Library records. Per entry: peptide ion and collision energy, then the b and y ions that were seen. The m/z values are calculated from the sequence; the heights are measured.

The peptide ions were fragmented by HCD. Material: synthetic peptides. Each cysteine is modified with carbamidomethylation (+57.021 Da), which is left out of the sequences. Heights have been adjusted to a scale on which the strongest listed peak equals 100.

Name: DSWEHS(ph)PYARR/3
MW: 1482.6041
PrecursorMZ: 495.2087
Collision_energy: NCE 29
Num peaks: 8
175.119 31 y1
201.632 4 y3(2+)
203.066 17 b2
331.690 100 y5(2+)
415.189 7 y6(2+)
483.719 17 y7(2+)
548.240 14 y8(2+)
641.280 29 y9(2+)

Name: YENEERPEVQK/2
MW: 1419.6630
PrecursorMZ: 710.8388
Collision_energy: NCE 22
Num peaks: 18
147.113 46 y1
275.171 35 y2
293.113 30 b2
374.240 39 y3
536.199 16 b4
564.786 100 y9(2+)
600.335 30 y5
629.307 17 y10(2+)
637.786 51 b10(2+)
665.241 20 b5
756.436 37 y6
821.342 35 b6
885.479 25 y7
1014.521 7 y8
1047.438 31 b8
1128.564 19 y9
1146.506 44 b9
1274.565 56 b10

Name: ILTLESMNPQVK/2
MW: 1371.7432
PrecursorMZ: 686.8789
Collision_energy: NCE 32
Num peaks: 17
147.113 10 y1
227.175 67 b2
246.181 11 y2
328.223 41 b3
374.240 3 y3
441.307 2 b4
471.293 100 y4
523.271 3 y9(2+)
570.350 2 b5
585.336 26 y5
716.376 21 y6
803.408 76 y7
902.465 1 b8
932.451 89 y8
1045.535 41 y9
1146.582 74 y10
1259.666 8 y11

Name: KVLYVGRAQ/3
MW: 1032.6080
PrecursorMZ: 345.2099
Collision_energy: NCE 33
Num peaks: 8
147.076 5 y1
218.114 9 y2
228.171 2 b2
341.255 13 b3
374.215 4 y3
431.236 100 y4
504.318 13 b4
530.305 19 y5

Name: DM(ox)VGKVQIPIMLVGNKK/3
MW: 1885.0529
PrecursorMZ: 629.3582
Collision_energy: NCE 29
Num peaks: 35
147.113 15 y1
263.070 31 b2
275.208 4 y2
329.716 4 y6(2+)
362.138 10 b3
387.694 23 b7(2+)
389.251 3 y3
395.236 10 y7(2+)
419.159 3 b4
444.236 13 b8(2+)
446.272 33 y4
492.763 32 b9(2+)
500.305 100 y9(2+)
545.341 35 y5
547.254 4 b5
549.305 15 b10(2+)
556.847 6 y10(2+)
614.825 11 b11(2+)
620.876 4 y11(2+)
646.323 5 b6
658.425 42 y6
670.410 4 y12(2+)
671.367 8 b12(2+)
762.968 20 y14(2+)
774.381 46 b7
789.465 68 y7
806.433 4 b15(2+)
812.503 27 y15(2+)
870.481 4 b16(2+)
887.466 53 b8
902.549 17 y8
984.518 3 b9
999.602 76 y9
1097.602 7 b10
1228.643 3 b11

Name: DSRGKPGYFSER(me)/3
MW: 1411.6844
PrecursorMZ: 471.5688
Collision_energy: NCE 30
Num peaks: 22
189.135 23 y1
276.642 5 y4(2+)
318.177 7 y2
321.172 12 b6(2+)
349.683 9 b7(2+)
358.174 2 y5(2+)
359.167 5 b3
405.209 66 y3
416.189 2 b4
431.214 20 b8(2+)
435.211 45 y7(2+)
504.749 5 b9(2+)
527.769 5 y9(2+)
544.284 57 b5
552.278 100 y4
612.786 4 b11(2+)
641.337 2 b6
698.358 11 b7
715.341 34 y5
772.362 50 y6
861.421 5 b8
869.415 16 y7

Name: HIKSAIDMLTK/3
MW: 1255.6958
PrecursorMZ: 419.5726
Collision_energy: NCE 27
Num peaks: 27
147.113 36 y1
233.642 6 b4(2+)
248.160 31 y2
251.150 28 b2
269.161 16 b5(2+)
304.160 6 y5(2+)
325.703 18 b6(2+)
360.702 7 y6(2+)
361.245 20 y3
379.245 7 b3
383.216 27 b7(2+)
396.220 2 y7(2+)
448.737 18 b8(2+)
492.285 32 y4
503.784 7 y9(2+)
505.279 6 b9(2+)
537.314 17 b5
555.802 4 b10(2+)
560.326 5 y10(2+)
607.312 100 y5
650.398 9 b6
720.396 21 y6
765.425 5 b7
791.433 6 y7
878.465 12 y8
896.466 10 b8
1009.550 2 b9

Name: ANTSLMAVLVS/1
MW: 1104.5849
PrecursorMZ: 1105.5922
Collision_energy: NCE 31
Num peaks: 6
287.135 25 b3
487.251 57 b5
618.292 48 b6
689.329 100 b7
788.397 49 b8
920.512 27 y9

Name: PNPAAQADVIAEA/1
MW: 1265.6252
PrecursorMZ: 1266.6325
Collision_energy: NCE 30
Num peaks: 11
212.103 34 b2
309.156 11 b3
380.193 34 b4
451.230 43 b5
579.289 100 b6
650.326 43 b7
765.353 90 b8
864.421 92 b9
977.505 50 b10
1048.542 21 b11
1177.585 14 b12

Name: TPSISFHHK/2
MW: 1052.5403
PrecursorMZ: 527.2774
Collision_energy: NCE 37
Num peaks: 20
147.113 24 y1
199.108 57 b2
284.172 78 y2
286.140 18 b3
328.169 3 y5(2+)
384.711 5 y6(2+)
399.224 2 b4
421.231 42 y3
428.227 7 y7(2+)
454.225 3 b8(2+)
476.754 44 y8(2+)
486.256 5 b5
568.299 18 y4
633.324 2 b6
655.331 84 y5
768.415 39 y6
770.383 6 b7
855.447 100 y7
907.442 2 b8
952.500 11 y8

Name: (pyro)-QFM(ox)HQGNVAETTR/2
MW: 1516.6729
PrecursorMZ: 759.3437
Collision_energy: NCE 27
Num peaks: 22
175.119 13 y1
276.167 8 y2
377.214 23 y3
406.143 12 b3
506.257 18 y4
543.202 28 b4
556.776 55 y10(2+)
577.294 33 y5
630.294 13 y11(2+)
671.261 39 b5
676.362 12 y6
728.282 8 b6
790.405 11 y7
842.325 10 b7
847.427 100 y8
941.393 16 b8
975.485 63 y9
1012.431 7 b9
1112.544 13 y10
1141.473 10 b10
1242.521 3 b11
1343.568 2 b12

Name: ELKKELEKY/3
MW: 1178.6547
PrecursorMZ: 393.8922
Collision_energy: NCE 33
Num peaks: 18
182.081 100 y1
243.134 18 b2
250.166 6 b4(2+)
276.655 6 y4(2+)
310.176 68 y2
371.229 17 b3
405.224 11 y6(2+)
435.750 8 b7(2+)
439.219 32 y3
469.271 24 y7(2+)
499.324 14 b4
499.798 86 b8(2+)
525.813 6 y8(2+)
552.303 24 y4
628.366 30 b5
681.345 14 y5
809.440 15 y6
870.493 8 b7

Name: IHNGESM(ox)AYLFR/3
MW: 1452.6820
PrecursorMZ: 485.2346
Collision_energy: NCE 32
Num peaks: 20
175.119 31 y1
218.139 2 y3(2+)
251.150 39 b2
276.132 1 b5(2+)
299.671 4 y4(2+)
319.648 3 b6(2+)
322.187 40 y2
365.193 9 b3
393.166 4 b7(2+)
422.215 6 b4
435.271 88 y3
452.223 1 y7(2+)
551.257 20 b5
598.335 90 y4
602.277 5 y10(2+)
638.289 21 b6
669.372 100 y5
785.325 11 b7
816.407 2 y6
856.362 10 b8

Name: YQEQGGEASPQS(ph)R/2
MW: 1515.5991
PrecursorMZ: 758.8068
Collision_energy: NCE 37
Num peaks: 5
175.119 36 y1
292.129 100 b2
421.172 34 b3
567.229 28 y4
606.252 14 b5